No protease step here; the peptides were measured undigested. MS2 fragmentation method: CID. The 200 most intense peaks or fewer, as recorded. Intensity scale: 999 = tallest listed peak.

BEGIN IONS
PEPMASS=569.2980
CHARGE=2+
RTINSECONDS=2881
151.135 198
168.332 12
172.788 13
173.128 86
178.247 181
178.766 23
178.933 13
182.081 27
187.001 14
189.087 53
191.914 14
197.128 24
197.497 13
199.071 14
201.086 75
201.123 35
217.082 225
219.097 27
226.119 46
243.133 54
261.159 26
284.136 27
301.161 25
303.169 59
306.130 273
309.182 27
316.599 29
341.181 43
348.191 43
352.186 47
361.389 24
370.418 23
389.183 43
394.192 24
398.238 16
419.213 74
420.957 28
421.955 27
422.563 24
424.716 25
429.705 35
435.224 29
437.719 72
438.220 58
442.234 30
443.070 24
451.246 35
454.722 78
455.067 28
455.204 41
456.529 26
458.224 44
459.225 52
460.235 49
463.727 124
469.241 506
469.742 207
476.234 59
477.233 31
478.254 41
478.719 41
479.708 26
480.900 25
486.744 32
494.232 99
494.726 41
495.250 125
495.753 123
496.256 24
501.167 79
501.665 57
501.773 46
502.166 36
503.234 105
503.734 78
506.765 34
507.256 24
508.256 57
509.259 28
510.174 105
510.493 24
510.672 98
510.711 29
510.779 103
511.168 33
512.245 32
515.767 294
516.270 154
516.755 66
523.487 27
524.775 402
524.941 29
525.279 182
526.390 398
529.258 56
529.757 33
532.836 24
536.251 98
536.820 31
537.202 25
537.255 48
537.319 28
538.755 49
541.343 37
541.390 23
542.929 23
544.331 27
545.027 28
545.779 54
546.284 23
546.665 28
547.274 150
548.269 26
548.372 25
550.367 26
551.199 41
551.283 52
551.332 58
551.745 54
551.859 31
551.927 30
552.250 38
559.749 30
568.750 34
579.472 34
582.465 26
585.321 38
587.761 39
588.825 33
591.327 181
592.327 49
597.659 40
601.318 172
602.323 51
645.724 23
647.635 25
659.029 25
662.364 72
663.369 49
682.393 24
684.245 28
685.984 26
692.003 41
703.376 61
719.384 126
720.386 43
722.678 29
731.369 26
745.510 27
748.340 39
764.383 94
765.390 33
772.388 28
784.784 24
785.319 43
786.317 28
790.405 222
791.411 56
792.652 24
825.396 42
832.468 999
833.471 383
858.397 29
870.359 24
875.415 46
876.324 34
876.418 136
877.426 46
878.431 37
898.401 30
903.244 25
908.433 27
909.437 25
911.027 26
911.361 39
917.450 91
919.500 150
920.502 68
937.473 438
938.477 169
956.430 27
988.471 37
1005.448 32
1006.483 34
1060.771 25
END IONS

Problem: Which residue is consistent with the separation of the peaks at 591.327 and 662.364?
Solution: Gap: 71.037 | Match: alanine (A) | Residue mass: 71.037

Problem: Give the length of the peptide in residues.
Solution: Its length is 11 residues.

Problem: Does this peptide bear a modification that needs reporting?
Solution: None to report.

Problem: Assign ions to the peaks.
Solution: 219.097 is y2+ | 306.130 is y3+ | 419.213 is y4+ | 476.234 is y5+ | 547.274 is y6+ | 703.376 is y7+ | 790.405 is y8+ | 937.473 is y9+ | 469.241 is y9++ | 201.123 is b2+ | 348.191 is b3+ | 435.224 is b4+ | 591.327 is b5+ | 662.364 is b6+ | 719.384 is b7+ | 832.468 is b8+ | 919.500 is b9+ | 524.775 is b10++ | 201.086 is y2-H2O+ | 458.224 is y5-H2O+ | 529.258 is y6-H2O+ | 772.388 is y8-H2O+ | 460.235 is y9-H2O++ | 451.246 is b9-H2O++ | 515.767 is b10-H2O++ | 173.128 is a2+ | 189.087 is internal SE-CO | 199.071 is internal SE-H2O | 217.082 is internal SE | 261.159 is internal LF | 469.742 is y9++ 13C | 516.270 is b10-H2O++ 13C | 525.279 is b10++ 13C | 592.327 is b5+ 13C | 663.369 is b6+ 13C | 720.386 is b7+ 13C | 791.411 is y8+ 13C | 833.471 is b8+ 13C | 920.502 is b9+ 13C | 938.477 is y9+ 13C

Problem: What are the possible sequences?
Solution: SLFSRAGISEA
Confidence: almost certain, 99%
Could also be: none in contention

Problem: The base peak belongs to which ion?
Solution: m/z 832.468 is due to b8+, that is, the first 8 residues (SLFSRAGI), charge 1+.

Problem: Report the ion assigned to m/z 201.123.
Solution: m/z: 201.123 | Ion: b2+ | Description: the first 2 residues (SL), charge 1+

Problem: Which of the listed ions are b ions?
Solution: b2, b3, b4, b5, b6, b7, b8, b9 and b10.